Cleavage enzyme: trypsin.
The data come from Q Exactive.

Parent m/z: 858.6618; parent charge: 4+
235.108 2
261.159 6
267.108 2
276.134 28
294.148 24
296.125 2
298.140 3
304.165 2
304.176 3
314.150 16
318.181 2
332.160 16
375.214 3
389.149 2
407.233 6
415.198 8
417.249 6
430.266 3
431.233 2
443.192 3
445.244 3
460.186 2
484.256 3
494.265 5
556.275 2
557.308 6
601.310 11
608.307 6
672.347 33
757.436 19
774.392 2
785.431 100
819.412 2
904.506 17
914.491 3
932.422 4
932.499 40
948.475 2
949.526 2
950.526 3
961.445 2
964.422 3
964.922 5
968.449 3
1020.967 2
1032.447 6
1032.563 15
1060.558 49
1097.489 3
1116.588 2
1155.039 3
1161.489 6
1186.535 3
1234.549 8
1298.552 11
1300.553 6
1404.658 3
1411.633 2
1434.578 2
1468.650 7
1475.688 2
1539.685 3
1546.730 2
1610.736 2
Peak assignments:
- y2, 294.148
- y3, 407.233
- y4, 494.265
- y5, 608.307
- y8, 1032.447
- y9, 1161.489
- y10, 1298.552
- y11, 1411.633
- y12, 1468.650
- y13, 1539.685
- y14, 1610.736
- y17++, 964.422
- y18++, 1020.967
- y21++, 1186.535
- b2, 304.176
- b3, 375.214
- b5, 601.310
- b6, 672.347
- b7, 785.431
- b8, 932.499
- b9, 1060.558
- y4-CH4SO, 430.266
- y8-CH4SO, 968.449
- y9-CH4SO, 1097.489
- y10-CH4SO, 1234.549
- y12-CH4SO, 1404.658
- y13-CH4SO, 1475.688
- y14-CH4SO, 1546.730
- y17-CH4SO++, 932.422
- b8-H2O, 914.491
- a7, 757.436
- a8, 904.506
- a9, 1032.563
- internal SF, 235.108
- internal LF, 261.159
- internal HE, 267.108
- internal FQ, 276.134
- internal APE, 298.140
- internal PSF-H2O, 314.150
- internal FLG, 318.181
- internal PSF, 332.160
- internal GMEA, 389.149
- internal PSFL, 445.244
- y17++ M+1, 964.922
Putative peptide: FRAPEALFQPSFLGMEAAGIHETC[+57.0215]YNSIM[+15.9949]K, 99%
Mods: carbamidomethylation on C24 and oxidation on M29 | Elemental formula: C153H231N39O45S3 | Calculated monoisotopic mass: 3430.6148 Da | Precursor error: +0.9 ppm | Explained intensity: 89% | Bond coverage: 20 of 29 | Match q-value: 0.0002 | Observed mass: 3430.618 Da | Stretches of unproven order: F1-R2, P4-E5, P10-F12, G14-E16, T23-Y25, M29-K30